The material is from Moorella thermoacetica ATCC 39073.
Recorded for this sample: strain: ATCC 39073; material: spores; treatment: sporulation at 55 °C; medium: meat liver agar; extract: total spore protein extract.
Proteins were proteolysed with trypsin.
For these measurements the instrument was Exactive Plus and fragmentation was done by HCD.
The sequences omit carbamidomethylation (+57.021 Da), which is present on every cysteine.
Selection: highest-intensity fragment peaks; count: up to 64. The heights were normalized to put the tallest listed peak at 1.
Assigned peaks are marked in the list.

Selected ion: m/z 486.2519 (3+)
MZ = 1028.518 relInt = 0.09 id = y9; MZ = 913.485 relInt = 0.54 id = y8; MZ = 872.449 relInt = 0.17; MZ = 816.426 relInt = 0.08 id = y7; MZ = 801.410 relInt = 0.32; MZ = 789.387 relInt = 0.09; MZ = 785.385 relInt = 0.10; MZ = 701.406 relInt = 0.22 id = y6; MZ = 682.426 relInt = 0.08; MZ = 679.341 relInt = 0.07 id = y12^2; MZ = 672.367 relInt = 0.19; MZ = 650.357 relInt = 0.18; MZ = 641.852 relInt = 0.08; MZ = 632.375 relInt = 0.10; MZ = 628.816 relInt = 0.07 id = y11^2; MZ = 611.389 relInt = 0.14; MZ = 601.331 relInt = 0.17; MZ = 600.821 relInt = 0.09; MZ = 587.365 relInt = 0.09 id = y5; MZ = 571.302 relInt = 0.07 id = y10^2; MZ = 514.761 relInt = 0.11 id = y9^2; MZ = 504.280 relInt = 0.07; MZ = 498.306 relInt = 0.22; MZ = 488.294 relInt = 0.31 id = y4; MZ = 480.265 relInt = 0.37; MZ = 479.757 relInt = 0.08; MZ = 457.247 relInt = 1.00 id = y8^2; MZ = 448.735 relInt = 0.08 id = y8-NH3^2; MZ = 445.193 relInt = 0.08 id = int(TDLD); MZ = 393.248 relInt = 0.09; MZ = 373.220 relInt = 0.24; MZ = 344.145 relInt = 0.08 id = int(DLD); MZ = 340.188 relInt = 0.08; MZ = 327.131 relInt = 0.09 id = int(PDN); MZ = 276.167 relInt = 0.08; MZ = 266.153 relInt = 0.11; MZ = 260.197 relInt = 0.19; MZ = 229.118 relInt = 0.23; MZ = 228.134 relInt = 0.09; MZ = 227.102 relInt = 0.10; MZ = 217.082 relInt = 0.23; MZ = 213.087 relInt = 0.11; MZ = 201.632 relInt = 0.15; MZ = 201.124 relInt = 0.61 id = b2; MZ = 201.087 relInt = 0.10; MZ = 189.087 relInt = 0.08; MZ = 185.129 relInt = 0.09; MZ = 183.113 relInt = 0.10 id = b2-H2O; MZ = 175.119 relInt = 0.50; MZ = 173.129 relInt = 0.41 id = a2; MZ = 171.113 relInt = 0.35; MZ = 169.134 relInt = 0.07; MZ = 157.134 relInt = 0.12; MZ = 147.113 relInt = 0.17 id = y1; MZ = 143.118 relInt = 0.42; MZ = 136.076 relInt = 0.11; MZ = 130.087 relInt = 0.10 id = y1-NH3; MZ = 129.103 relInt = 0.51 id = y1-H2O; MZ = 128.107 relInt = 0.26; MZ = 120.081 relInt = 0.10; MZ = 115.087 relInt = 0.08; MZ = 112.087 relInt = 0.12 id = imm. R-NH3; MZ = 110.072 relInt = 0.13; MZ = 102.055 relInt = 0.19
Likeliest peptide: VTDLDPDNVGQRK
Probability correct: 99%
Modified residues: none
Cleavages seen: 10 of 12
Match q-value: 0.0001
Likely also present: VAEADLPTR, charge 2, m/z 486.26; its peaks: 171.113: b2, 175.119: y1, 276.167: y2, 373.220: y3, 601.331: y5, 672.367: y6, 801.410: y7, 872.449: y8